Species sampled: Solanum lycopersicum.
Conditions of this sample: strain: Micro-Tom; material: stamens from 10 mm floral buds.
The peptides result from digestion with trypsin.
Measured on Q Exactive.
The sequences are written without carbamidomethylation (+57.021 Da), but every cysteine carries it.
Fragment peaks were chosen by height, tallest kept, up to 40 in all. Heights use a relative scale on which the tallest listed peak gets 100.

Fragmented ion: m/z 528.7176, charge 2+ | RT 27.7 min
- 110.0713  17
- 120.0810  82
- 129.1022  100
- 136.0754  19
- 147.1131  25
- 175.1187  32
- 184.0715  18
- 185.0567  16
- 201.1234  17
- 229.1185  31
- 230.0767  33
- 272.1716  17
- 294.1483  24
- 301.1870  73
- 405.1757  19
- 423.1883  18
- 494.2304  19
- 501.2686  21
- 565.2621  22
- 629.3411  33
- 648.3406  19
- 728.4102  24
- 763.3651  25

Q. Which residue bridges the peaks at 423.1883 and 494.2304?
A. Gap 71.0421: alanine (A), residue mass 71.0371.

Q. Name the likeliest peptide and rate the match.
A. NDDFAAEM[+15.9949]K 0.99

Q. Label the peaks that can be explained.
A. imm(F) at 120.08, y1-H2O at 129.10, y1 at 147.11, b2 at 230.08, y2 at 294.15, y3-H2O at 405.18, y3 at 423.19, y4 at 494.23, y5-CH4SO at 501.27, y5 at 565.26, y7-CH4SO at 763.37

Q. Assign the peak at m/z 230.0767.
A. m/z 230.0767 is due to b2, that is, the first 2 residues (ND), charge 1+.

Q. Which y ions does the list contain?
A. y1, y2, y3, y4 and y5.

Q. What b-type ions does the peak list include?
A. b2.

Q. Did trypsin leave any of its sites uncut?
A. The peptide contains none.